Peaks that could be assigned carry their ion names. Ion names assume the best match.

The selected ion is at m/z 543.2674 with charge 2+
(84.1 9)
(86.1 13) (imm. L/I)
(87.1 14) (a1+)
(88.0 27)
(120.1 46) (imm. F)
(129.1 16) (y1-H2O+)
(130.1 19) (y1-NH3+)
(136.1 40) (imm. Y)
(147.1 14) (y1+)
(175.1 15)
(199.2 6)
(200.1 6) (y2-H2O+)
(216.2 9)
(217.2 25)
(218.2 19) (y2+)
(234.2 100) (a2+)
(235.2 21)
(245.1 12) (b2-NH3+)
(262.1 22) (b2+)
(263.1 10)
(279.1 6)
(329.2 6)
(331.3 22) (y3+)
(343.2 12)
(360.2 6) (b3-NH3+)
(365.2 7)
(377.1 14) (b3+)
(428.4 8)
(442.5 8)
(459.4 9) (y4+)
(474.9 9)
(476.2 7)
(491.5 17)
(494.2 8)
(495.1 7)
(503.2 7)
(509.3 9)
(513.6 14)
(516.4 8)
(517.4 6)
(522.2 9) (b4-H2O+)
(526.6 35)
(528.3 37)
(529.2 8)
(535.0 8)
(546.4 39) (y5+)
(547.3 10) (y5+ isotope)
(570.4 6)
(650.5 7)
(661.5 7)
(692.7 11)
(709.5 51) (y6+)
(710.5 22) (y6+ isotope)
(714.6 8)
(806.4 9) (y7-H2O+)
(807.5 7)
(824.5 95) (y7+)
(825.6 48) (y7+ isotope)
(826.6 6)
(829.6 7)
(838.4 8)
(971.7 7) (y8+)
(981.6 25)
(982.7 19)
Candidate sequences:
- NFDYSQLAK | 99%
PTMs: none
Molecular formula: C49H72N12O16
Calculated mass: 1084.5189 Da
Mass error: +1.2 ppm
Bond coverage: 8 of 8
Precursor neutral mass: 1084.520 Da
Stretches of unproven order: none

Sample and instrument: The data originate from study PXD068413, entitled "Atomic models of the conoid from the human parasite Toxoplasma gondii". Organism: Toxoplasma gondii. The proteins underwent trypsin digestion. Data acquired on Orbitrap Eclipse. Low-resolution MS/MS; allow 0.5 m/z on fragment masses.